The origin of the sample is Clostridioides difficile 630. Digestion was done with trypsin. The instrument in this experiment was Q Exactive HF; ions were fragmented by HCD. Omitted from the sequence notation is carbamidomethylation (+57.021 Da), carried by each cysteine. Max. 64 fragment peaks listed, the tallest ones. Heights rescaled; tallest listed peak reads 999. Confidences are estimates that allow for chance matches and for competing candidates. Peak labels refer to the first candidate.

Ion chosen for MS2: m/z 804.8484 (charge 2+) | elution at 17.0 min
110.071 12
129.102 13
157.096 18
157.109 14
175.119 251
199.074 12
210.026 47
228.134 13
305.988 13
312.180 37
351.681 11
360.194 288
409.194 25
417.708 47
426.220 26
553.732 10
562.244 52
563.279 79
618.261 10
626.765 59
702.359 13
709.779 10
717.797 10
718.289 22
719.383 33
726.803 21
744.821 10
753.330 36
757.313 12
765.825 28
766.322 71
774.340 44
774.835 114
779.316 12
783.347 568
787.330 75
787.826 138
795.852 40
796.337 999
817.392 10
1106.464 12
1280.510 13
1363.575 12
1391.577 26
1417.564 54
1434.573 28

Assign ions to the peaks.
immonium H: 110.071
a1: 129.102
b1: 157.096
y1-H2O: 157.109
y1: 175.119
b2: 228.134
y2: 312.180
y3-NH3: 409.194
y6^2: 417.708
y3: 426.220
y8-NH3^2: 553.732
y8^2: 562.244
y4: 563.279
y9^2: 626.765
y5-NH3: 702.359
b11^2: 717.797
y11-NH3^2: 718.289
y5: 719.383
y11^2: 726.803
parent-H2O^2: 795.852
parent-NH3^2: 796.337
y8-NH3: 1106.464
b10-NH3: 1280.510
b11-NH3: 1417.564
b11: 1434.573

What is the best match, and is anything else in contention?
(carb)-LAEECEDRHNHR
Estimated confidence: 0.85
Other possibilities: another sequence or form 0.15

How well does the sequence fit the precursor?
The deviation from the calculated m/z of 804.8502 is -2.3 ppm.

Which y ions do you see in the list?
y1, y2, y3, y4, y5, y6, y8, y9 and y11.

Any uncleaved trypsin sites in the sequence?
Cleavage was missed after R8, for a total of 1.

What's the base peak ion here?
The peak at m/z 796.337 is the ion parent-NH3^2, which here means the whole peptide after loss of ammonia.